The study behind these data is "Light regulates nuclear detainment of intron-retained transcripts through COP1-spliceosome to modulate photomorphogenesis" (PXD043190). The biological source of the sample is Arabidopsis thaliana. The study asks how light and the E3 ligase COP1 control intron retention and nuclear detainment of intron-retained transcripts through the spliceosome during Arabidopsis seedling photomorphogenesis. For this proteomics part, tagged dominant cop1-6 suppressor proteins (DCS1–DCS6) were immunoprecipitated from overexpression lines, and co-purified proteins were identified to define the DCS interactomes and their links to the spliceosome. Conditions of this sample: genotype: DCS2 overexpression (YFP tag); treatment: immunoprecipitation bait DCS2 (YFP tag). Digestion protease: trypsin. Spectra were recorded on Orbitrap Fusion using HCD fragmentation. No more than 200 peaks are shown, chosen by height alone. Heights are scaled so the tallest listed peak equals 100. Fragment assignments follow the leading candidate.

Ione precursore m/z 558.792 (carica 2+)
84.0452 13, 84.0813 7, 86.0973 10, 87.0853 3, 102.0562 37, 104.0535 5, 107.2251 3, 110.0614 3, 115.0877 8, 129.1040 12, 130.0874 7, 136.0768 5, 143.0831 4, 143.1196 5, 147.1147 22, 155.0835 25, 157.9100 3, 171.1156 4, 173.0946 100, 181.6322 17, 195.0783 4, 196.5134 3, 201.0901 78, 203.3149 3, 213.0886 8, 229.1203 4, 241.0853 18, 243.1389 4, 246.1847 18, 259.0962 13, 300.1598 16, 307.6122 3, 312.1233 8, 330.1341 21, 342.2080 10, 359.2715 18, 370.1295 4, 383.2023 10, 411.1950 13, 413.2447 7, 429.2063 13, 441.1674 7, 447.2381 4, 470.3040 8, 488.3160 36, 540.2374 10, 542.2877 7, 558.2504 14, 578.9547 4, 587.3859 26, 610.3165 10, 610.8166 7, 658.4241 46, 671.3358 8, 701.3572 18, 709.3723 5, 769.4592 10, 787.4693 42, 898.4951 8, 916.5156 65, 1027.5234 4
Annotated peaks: y1 147.1147 | y2 246.1847 | y3 359.2715 | y4 488.3160 | y5 587.3859 | y6 658.4241 | y7 787.4693 | y8 916.5156 | b2 201.0901 | b3 330.1341 | y1-H2O 129.1040 | y1-NH3 130.0874 | y4-H2O 470.3040 | y7-H2O 769.4592 | y8-H2O 898.4951 | b3-H2O 312.1233 | b4-H2O 441.1674 | a2 173.0946 | internal AV-CO 143.1196 | internal AV 171.1156 | internal VE 229.1203 | internal EE-H2O 241.0853 | internal EI 243.1389 | internal EE 259.0962 | internal EAV 300.1598 | internal VEI 342.2080 | internal AVEI 413.2447 | internal EEAV 429.2063 | imm(E-H2O) 84.0452 | imm(K-NH3) 84.0813 | imm(L/I) 86.0973 | imm(E) 102.0562
Match: AEEEAVEIVK (secure, 99%)
Chemical formula: C48H81N11O19
Theoretical neutral mass: 1115.5710 Da
Explained intensity: 76%
Cleavages seen: 8 of 9
Order not shown by the fragments: A1-E2